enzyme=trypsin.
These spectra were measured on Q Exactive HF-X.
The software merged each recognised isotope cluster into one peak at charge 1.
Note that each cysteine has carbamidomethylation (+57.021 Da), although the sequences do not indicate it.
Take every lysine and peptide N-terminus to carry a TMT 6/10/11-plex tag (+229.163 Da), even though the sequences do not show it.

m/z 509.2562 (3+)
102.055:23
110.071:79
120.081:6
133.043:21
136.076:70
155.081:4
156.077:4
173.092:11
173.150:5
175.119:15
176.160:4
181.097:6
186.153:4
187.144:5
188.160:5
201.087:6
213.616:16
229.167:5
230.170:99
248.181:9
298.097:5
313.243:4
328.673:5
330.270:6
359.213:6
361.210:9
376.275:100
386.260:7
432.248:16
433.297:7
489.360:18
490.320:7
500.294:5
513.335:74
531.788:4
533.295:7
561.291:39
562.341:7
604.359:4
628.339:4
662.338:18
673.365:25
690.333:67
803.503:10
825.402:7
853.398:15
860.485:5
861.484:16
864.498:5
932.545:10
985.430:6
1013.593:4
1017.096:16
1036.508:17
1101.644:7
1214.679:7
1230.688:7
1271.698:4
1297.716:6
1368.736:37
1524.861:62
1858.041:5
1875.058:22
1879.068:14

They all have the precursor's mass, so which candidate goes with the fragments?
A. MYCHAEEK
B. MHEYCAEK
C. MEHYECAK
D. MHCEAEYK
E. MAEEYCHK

The answer is E.

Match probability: 0.99
Fragment ions: 102.055 -> Imm-E | 110.071 -> Imm-H | 133.043 -> Imm-C(cam) | 136.076 -> Imm-Y | 173.092 -> internal-AE-CO | 201.087 -> internal-AE | 230.170 -> tag ion | 298.097 -> internal-CH | 328.673 -> y3-NH3++ | 361.210 -> b1 | 376.275 -> y1 | 432.248 -> b2 | 513.335 -> y2 | 533.295 -> a3 | 561.291 -> b3 | 662.338 -> a4 | 673.365 -> y3 | 690.333 -> b4 | 825.402 -> a5 | 853.398 -> b5